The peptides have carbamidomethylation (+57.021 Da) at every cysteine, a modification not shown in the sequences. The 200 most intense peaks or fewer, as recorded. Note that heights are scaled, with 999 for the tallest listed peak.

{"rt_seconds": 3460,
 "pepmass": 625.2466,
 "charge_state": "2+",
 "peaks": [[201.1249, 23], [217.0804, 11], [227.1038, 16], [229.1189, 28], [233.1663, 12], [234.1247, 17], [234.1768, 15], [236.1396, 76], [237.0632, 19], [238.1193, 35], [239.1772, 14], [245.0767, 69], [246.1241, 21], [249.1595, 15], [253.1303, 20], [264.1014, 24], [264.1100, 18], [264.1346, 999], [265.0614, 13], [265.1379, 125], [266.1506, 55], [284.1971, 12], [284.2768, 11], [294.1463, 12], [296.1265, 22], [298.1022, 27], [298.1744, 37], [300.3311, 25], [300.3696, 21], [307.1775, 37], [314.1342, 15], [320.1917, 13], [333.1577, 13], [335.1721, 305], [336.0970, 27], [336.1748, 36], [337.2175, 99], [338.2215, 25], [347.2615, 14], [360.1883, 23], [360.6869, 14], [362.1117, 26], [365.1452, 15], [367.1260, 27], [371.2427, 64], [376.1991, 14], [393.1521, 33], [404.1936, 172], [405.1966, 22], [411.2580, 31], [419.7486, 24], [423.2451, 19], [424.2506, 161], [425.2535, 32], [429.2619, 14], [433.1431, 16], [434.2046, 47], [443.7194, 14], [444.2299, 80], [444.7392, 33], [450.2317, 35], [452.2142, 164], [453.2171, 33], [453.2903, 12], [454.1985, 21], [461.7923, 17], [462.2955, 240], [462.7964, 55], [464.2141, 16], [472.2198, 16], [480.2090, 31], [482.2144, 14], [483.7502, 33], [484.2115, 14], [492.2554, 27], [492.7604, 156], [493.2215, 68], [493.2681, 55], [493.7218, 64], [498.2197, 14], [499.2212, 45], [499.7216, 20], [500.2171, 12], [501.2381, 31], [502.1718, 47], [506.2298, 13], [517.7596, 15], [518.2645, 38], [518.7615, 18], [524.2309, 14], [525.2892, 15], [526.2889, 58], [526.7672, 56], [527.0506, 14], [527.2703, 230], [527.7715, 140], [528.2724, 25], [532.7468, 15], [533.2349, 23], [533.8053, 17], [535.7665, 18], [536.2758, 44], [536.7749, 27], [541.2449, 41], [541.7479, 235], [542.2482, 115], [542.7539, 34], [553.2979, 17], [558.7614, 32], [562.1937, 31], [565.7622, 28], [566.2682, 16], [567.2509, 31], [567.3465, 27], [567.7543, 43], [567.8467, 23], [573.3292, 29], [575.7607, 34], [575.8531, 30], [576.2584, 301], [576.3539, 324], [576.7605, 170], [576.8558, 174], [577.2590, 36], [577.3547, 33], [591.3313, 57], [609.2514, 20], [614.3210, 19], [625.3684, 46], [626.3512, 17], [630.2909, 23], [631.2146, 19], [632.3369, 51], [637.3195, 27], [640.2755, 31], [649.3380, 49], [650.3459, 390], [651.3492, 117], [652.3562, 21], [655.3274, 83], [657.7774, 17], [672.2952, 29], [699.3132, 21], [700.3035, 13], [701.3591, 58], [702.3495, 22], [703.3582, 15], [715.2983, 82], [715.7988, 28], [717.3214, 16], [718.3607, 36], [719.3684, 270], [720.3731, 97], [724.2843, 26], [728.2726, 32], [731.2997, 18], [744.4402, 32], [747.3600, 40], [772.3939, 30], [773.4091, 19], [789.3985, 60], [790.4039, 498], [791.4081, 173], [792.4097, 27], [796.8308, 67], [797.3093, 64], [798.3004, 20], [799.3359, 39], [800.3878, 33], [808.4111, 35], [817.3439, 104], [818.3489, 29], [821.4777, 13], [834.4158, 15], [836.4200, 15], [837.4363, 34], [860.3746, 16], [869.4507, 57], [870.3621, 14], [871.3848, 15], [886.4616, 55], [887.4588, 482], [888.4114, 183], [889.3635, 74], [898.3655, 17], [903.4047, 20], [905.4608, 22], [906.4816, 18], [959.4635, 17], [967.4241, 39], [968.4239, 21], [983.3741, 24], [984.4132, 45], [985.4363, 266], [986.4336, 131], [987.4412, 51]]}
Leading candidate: S[Phospho]PPAS[Phospho]PESWK[Label:2H(4)] (high)
Modified residues: phosphorylation on S1, phosphorylation on S5 and a SILAC label on K10; Molecular formula: C49H70[2H]4N12O22P2; Theoretical neutral mass: 1248.4767 Da; Error: +1.6 ppm; Share of listed intensity explained: 54%; Backbone bonds with an ion: 8 of 9; Organism: Homo sapiens; Neutral mass: 1248.479 Da; Order not fixed by the main ion series: W9-K10
Peak assignments: y2 at 337.2175; y3 at 424.2506; y4 at 553.2979; y5 at 650.3459; y6 at 817.3439; y8 at 985.4363; y8++ at 493.2215; y9++ at 541.7479; b2 at 265.0614; b3 at 362.1117; y2-NH3 at 320.1917; y5-H2O at 632.3369; y6-H3PO4 at 719.3684; y6-H2O at 799.3359; y6-H3PO4++ at 360.1883; y7-H3PO4 at 790.4039; y8-H3PO4 at 887.4588; y8-H2O at 967.4241; y8-H3PO4++ at 444.2299; y8-H2O++ at 484.2115; y9-H3PO4++ at 492.7604; y9-H2O++ at 532.7468; y9-NH3++ at 533.2349; b3-H3PO4 at 264.1346; b4-H3PO4 at 335.1721; b5-H3PO4 at 502.1718; b7-H3PO4 at 728.2726; a2 at 237.0632; p-H3PO4++ at 576.2584; int(ES) at 217.0804; int(PE) at 227.1038; int(PPA) at 266.1506; int(PES-H2O) at 296.1265; int(PES) at 314.1342; int(PAS[Phospho]) at 336.0970; int(PESW) at 500.2171; int(PAS[Phospho]PE) at 562.1937; b3-H3PO4 M+1 at 265.1379; b4-H3PO4 M+1 at 336.1748; y2 M+1 at 338.2215; y6-H3PO4++ M+1 at 360.6869; y3 M+1 at 425.2535; y8++ M+1 at 493.7218; y9++ M+1 at 542.2482; y9++ M+2 at 542.7539; p-H3PO4++ M+1 at 576.7605; p-H3PO4++ M+2 at 577.2590; y5 M+1 at 651.3492; y5 M+2 at 652.3562; y6-H3PO4 M+1 at 720.3731; y7-H3PO4 M+1 at 791.4081; y7-H3PO4 M+2 at 792.4097; y6 M+1 at 818.3489; y8-H2O M+1 at 968.4239; y8 M+1 at 986.4336; y8 M+2 at 987.4412

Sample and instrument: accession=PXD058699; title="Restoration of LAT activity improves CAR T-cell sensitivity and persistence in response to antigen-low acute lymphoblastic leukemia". The specimen is from Homo sapiens. Protein digestion was performed with trypsin. Precursors were fragmented using HCD; instrument: Q Exactive HF-X.